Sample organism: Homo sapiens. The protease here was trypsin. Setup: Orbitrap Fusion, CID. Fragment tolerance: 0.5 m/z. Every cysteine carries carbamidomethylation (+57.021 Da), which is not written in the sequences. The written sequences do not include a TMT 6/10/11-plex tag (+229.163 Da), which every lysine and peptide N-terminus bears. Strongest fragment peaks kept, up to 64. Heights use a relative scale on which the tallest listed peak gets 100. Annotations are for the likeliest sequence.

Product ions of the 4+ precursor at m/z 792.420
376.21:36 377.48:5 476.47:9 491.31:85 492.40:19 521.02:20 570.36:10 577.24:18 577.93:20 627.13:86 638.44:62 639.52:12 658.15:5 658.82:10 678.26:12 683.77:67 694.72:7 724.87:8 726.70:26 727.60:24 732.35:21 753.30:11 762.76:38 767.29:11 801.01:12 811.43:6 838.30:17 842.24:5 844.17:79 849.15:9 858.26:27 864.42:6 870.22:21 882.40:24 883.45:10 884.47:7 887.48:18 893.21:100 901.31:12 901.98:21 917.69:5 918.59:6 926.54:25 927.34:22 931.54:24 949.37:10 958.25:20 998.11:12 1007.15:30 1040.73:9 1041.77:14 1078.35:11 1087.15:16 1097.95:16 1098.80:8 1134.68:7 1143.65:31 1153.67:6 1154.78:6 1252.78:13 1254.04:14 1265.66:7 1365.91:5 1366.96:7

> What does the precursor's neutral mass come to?
Applying (m/z − 1.00728) × 4 yields 3165.651 Da.

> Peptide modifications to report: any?
No, none.

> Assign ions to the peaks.
376.21 y1 | 491.31 y2 | 492.40 y2 isotope | 521.02 b8²⁺ | 570.36 b3 | 627.13 b10²⁺ | 638.44 y3 | 639.52 y3 isotope | 658.15 y8²⁺ | 767.29 y4 | 811.43 b5 | 858.26 y12²⁺ | 864.42 y5-H2O | 870.22 b15²⁺ | 882.40 y5 | 883.45 y5 isotope | 901.31 y13²⁺ | 917.69 b16-H2O²⁺ | 926.54 b16²⁺ | 958.25 y14²⁺ | 1040.73 b8 | 1153.67 b9 | 1252.78 b10 | 1365.91 b11

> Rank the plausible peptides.
- QLVLQTGALVLSDNGICCIDEFDK | firm, 99%

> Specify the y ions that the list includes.
y1, y2, y3, y4, y5, y8, y12, y13 and y14.

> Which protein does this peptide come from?
DNA replication licensing factor MCM4 (MCM4, P33991), residues 555 to 578.

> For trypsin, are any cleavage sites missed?
No missed cleavages.